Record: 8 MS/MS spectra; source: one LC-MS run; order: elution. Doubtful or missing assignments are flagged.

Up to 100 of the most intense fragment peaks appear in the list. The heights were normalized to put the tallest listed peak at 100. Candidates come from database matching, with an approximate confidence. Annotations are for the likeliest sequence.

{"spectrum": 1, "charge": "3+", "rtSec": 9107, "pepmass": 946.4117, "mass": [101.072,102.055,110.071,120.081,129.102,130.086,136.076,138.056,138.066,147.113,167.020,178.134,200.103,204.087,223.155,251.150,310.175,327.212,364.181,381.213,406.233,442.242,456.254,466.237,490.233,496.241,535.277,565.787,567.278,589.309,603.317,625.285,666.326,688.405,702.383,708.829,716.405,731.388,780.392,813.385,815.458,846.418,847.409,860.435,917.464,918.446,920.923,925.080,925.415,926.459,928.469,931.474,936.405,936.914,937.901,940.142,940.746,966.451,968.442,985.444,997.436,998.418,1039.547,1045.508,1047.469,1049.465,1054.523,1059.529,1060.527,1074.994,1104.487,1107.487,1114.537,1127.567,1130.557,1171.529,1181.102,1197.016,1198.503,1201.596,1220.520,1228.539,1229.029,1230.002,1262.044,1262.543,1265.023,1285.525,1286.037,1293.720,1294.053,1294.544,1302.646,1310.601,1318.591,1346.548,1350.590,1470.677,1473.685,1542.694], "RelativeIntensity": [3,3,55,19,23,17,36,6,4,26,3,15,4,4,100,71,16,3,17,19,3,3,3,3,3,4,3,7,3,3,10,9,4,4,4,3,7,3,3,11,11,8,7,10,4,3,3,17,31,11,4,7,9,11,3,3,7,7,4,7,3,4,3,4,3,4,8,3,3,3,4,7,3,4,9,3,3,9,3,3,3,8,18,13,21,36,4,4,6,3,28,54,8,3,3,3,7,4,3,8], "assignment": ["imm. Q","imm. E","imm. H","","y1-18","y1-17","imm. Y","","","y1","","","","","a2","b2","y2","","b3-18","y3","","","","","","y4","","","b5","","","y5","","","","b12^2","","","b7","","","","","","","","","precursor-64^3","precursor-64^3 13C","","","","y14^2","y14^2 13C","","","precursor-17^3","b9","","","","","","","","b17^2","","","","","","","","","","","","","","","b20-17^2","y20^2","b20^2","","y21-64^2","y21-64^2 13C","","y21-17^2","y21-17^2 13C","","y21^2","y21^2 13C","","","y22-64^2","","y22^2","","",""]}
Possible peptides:
- HIMGQNVADYMRYLM(ox)EEDEDAYK, probability 95%
Modified residues: oxidation on M15
From protein: Large ribosomal subunit protein uL18 (RPL5, P46777)
Organism: Homo sapiens
Residues whose order the peaks leave open: G4-Q5, N6-V7, A8-D9, Y10-R12, Y13-E17
Apparently also in the isolation window: RAVDFQEAQSYADDNSLLFMETSAK, charge 3, m/z 946.11; its peaks: y4 406.233, b4 442.242, y5 535.277, b5 589.309, y7 813.385, b7 846.418, y9 1039.547, b9 1045.508, y13 1470.677

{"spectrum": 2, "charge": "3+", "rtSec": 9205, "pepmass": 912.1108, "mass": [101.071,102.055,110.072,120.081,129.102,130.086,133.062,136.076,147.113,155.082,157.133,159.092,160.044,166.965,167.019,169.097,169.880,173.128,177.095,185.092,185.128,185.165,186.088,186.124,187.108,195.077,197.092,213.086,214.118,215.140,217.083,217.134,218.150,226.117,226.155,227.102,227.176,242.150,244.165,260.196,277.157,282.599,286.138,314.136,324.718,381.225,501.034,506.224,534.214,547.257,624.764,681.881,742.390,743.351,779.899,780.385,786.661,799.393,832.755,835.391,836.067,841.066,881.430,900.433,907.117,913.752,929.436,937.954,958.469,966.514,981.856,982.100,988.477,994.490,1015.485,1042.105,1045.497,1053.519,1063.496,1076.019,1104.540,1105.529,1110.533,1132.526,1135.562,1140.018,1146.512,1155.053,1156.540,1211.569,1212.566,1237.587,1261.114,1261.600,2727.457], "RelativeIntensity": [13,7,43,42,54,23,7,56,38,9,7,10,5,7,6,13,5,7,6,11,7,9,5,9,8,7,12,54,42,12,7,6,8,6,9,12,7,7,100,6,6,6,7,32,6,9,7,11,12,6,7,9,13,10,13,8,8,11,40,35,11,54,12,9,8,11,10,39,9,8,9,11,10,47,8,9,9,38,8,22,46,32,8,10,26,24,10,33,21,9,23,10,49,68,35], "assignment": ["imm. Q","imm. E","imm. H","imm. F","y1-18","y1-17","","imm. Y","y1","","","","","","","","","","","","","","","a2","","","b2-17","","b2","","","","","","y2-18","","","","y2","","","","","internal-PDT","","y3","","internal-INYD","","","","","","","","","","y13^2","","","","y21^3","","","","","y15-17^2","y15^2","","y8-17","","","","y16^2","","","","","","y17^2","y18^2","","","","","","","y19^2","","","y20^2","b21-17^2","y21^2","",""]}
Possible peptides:
- VNPDTGYINYDQLEEN(deam)ARLFHPK, probability 60%
- VNPDTGYINYDQ(deam)LEENARLFHPK, probability 30%
- VNPDTGYIN(deam)YDQLEENARLFHPK, probability 10%
Positional isomers that this scan does not fully resolve.
From protein: Serine hydroxymethyltransferase, cytosolic (SHMT1, P34896)
Organism: Homo sapiens

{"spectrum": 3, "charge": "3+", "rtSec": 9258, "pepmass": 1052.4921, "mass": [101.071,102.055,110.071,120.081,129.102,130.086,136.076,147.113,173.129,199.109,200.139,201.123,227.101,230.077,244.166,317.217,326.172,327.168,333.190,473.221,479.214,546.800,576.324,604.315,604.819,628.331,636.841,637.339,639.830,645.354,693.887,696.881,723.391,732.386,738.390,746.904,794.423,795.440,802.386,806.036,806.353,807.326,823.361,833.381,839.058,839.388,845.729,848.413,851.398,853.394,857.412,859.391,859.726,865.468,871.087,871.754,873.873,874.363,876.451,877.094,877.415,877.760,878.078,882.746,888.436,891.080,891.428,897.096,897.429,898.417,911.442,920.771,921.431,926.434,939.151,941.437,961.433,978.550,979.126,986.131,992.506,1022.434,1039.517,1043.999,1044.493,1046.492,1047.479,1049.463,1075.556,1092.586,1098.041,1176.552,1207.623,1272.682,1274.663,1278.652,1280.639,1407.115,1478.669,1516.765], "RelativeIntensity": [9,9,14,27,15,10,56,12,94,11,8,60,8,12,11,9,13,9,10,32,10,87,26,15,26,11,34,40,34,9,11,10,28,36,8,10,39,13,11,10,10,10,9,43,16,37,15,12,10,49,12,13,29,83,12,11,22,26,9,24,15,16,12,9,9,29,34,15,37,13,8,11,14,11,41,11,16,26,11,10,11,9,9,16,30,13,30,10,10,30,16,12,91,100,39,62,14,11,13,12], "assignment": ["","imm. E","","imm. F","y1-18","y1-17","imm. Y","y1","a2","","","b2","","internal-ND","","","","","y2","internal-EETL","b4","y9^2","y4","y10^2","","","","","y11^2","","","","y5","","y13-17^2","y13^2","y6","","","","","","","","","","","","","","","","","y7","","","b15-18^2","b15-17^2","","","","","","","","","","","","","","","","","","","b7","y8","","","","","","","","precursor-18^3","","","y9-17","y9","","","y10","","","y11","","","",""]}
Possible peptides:
- SIYDYYRSGANDEETLADNIAAFSRWK, probability 99%
Modified residues: none
From protein: 2-Hydroxyacid oxidase 1 (HAO1, Q9UJM8)
Organism: Homo sapiens
Residues whose order the peaks leave open: S1-I2, Y3-D4, Y5-R7, S8-E14, T15-L16, S24-R25

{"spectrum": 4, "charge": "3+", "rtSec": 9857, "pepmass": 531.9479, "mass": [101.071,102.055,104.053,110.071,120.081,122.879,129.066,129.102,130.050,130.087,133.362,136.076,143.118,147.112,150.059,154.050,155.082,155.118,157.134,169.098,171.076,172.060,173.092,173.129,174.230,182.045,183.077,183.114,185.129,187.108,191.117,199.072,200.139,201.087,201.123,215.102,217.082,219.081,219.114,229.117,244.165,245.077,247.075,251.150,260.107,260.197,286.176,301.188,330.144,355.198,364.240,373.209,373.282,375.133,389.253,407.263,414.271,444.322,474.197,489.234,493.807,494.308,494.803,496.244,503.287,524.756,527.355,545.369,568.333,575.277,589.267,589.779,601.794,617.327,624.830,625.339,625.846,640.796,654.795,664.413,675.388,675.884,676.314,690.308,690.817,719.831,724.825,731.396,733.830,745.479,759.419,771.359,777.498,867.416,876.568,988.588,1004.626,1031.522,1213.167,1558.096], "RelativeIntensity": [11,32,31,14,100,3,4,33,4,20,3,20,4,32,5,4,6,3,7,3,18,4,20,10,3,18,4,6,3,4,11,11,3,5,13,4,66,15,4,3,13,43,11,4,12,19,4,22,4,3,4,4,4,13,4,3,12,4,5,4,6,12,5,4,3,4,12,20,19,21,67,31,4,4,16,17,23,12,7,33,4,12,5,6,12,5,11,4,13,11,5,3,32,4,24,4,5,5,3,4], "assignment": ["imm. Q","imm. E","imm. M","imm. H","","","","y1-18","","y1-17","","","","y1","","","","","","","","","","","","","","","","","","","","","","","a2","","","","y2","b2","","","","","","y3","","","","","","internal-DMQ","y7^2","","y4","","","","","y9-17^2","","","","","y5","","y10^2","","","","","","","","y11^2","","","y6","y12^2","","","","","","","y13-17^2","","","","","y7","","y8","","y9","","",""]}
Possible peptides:
- N(deam)EVDMQVLHLLGPK, probability 99%
Modified residues: deamidation on N1
From protein: Glutamine--tRNA ligase (QARS1, P47897)
Organism: Homo sapiens
Residues whose order the peaks leave open: N1-E2

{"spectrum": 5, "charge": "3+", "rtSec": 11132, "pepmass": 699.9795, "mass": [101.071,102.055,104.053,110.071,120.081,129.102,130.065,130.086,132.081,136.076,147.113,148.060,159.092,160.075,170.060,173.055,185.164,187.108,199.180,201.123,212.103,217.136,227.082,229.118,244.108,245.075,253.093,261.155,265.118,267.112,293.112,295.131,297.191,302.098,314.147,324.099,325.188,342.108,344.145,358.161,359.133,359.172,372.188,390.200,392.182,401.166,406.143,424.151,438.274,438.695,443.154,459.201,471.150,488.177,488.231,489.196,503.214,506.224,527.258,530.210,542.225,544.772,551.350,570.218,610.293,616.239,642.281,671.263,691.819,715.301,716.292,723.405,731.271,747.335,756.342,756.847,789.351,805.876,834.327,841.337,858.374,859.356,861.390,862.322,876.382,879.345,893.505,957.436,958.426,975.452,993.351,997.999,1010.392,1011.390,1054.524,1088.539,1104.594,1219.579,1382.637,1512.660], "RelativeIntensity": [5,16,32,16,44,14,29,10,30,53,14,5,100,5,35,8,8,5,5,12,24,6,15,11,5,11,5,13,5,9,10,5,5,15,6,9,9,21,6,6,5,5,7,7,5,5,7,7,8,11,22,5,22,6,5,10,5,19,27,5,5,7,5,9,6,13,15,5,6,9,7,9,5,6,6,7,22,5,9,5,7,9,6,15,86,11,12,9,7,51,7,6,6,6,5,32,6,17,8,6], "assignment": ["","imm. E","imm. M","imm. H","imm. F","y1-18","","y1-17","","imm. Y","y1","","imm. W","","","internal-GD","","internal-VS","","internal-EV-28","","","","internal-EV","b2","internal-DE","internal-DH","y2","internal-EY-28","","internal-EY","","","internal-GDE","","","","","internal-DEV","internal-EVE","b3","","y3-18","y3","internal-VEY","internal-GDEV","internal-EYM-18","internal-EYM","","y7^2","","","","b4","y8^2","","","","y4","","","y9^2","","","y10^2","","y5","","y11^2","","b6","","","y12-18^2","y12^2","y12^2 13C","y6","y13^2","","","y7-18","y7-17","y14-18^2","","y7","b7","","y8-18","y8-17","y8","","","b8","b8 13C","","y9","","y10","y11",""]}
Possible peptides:
- WGDEVEYMLVSFDHENK, probability 99%
Modified residues: none
From protein: Glutamate--cysteine ligase catalytic subunit (GCLC, P48506)
Organism: Homo sapiens
Residues whose order the peaks leave open: W1-G2

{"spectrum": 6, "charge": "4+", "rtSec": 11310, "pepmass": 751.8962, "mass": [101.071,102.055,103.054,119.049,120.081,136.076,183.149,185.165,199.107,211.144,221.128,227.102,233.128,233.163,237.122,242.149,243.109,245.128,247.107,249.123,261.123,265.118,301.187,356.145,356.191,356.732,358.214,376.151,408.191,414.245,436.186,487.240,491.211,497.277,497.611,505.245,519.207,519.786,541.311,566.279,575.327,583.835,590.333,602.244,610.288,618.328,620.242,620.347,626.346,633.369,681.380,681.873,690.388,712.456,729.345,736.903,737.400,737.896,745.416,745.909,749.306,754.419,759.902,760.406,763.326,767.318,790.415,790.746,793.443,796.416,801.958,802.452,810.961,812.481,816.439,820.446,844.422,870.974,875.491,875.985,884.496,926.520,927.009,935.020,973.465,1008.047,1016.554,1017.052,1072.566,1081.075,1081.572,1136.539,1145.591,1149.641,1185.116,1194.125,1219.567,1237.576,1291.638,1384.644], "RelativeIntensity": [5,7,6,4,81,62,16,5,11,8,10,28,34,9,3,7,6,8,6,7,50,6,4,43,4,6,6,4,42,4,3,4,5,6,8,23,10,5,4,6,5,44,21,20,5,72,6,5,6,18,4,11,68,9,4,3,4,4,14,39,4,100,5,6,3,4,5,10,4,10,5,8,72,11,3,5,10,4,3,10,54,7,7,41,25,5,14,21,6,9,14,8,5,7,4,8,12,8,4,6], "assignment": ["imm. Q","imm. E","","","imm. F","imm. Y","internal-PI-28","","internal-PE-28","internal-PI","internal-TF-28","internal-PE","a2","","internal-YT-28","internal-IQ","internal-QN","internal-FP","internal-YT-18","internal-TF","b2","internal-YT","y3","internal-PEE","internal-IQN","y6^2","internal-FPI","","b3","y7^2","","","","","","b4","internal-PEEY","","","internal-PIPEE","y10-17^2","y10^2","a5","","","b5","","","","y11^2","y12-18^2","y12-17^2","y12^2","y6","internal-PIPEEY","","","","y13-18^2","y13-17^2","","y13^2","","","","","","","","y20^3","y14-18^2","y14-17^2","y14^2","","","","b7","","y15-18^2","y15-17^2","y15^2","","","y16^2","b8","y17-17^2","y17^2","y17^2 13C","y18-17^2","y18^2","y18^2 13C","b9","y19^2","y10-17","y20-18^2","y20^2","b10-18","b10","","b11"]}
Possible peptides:
- PYFPIPEEYTFIQNVPLEDRVRGPK, probability 99%
Modified residues: none
From protein: Heterogeneous nuclear ribonucleoprotein U (HNRNPU, Q00839)
Organism: Homo sapiens
Residues whose order the peaks leave open: P1-Y2, P16-E18, R20-R22, G23-K25

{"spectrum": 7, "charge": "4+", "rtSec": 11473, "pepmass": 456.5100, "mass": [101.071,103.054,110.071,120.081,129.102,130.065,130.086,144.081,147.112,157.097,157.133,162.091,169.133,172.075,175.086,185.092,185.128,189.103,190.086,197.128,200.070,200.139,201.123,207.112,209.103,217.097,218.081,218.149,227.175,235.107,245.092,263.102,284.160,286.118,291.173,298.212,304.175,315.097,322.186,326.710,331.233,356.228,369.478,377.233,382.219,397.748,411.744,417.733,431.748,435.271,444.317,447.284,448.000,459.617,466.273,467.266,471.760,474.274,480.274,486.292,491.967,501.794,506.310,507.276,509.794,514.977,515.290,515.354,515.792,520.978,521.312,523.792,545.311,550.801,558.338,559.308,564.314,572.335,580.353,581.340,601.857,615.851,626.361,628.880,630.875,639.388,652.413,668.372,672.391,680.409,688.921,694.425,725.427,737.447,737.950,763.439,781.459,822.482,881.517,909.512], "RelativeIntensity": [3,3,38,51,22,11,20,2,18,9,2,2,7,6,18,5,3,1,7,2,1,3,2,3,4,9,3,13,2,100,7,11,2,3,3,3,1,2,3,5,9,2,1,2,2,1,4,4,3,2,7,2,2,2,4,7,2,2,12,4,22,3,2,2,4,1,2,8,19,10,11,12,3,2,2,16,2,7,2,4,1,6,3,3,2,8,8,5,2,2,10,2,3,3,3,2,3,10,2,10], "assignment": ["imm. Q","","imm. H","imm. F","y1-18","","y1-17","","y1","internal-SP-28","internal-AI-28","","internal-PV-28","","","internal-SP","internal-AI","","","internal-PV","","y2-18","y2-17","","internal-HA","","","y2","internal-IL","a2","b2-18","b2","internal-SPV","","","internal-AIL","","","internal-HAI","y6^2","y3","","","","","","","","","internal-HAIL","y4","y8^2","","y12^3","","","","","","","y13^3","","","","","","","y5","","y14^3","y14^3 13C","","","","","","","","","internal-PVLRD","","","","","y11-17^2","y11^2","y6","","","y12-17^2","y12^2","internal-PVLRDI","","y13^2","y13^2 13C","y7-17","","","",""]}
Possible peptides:
- DFSPVLRDIQHAILAK, probability 99%
Modified residues: none
From protein: 17-beta-hydroxysteroid dehydrogenase type 2 (HSD17B2, P37059)
Organism: Homo sapiens
Residues whose order the peaks leave open: D1-F2, L6-D8, I9-Q10

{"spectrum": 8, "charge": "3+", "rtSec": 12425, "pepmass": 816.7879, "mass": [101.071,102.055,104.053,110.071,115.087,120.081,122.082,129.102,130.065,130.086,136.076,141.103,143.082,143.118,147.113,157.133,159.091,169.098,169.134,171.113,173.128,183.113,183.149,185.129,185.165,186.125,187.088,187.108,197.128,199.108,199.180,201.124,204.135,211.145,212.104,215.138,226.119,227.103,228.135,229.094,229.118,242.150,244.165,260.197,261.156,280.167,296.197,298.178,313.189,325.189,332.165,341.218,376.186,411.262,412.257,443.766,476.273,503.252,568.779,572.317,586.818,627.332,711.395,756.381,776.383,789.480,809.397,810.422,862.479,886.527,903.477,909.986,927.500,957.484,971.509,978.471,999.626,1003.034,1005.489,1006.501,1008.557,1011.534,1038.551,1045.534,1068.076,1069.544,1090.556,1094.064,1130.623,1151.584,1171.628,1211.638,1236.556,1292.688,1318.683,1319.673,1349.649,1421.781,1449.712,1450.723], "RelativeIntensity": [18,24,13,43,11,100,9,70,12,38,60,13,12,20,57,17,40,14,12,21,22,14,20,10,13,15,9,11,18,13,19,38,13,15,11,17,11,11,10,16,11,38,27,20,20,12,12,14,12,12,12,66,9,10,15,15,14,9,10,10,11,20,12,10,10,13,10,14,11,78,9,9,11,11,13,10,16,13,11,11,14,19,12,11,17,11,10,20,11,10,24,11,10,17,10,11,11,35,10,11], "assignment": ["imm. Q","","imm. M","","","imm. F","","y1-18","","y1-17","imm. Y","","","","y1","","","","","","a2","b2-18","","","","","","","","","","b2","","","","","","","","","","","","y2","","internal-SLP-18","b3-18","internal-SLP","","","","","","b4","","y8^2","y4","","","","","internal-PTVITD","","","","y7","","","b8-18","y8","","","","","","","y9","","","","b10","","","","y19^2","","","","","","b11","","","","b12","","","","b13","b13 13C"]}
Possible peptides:
- LSLPARNQAGYFMLPTVITDIK, probability 90%
Modified residues: none
From protein: 2-aminomuconic semialdehyde dehydrogenase (ALDH8A1, Q9H2A2)
Organism: Homo sapiens
Residues whose order the peaks leave open: L1-S2, A5-G10, T16-I18, T19-D20

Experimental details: Sample: Homo sapiens. Sample details: method: Q Exactive, LC-MS/MS. Protease for the digest: trypsin. Fragmentation | HCD.